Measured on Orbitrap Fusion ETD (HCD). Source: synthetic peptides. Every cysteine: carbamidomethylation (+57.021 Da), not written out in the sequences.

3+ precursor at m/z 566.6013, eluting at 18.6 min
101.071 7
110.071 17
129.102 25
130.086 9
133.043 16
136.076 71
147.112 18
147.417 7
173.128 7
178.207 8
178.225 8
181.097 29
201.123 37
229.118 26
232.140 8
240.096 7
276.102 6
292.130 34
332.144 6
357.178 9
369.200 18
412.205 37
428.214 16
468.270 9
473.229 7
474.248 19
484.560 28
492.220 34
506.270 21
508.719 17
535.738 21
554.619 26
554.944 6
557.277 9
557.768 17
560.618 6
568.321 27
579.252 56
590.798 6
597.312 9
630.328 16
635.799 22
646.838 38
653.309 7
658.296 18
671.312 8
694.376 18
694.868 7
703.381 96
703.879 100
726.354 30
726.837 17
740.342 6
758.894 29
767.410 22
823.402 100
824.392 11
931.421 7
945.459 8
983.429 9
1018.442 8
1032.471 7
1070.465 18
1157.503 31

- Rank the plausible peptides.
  {"VEQAISSCPEEVHGR": "confident"}

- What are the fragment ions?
  * 823.402 = y7
* 579.252 = y10 2+
* 412.205 = y7 2+
* 201.123 = a2
* 492.220 = y8 2+
* 1157.503 = y10
* 726.354 = y6
* 229.118 = b2
* 635.799 = y11 2+
* 535.738 = y9 2+
* 1070.465 = y9
* 369.200 = y3
* 110.071 = imm. H
* 726.837 = y13-NH3 2+
* 133.043 = imm. C(cam)
* 428.214 = b4
* 824.392 = y7 M+1
* 983.429 = y8
* 597.312 = y5
* 468.270 = y4
* 357.178 = b3
* 232.140 = y2
* 671.312 = y12 2+
* 101.071 = imm. Q

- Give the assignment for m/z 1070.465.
  Identity of m/z 1070.465: y9 - the last 9 residues (SCPEEVHGR), charge 1+.

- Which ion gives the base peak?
  m/z 823.402, ion y7, the last 7 residues (PEEVHGR), charge 1+.

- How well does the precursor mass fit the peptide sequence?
  The calculated value is m/z 566.6019, and the resulting error is -1.1 ppm.

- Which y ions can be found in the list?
  y2, y3, y4, y5, y6, y7, y8, y9, y10, y11 and y12.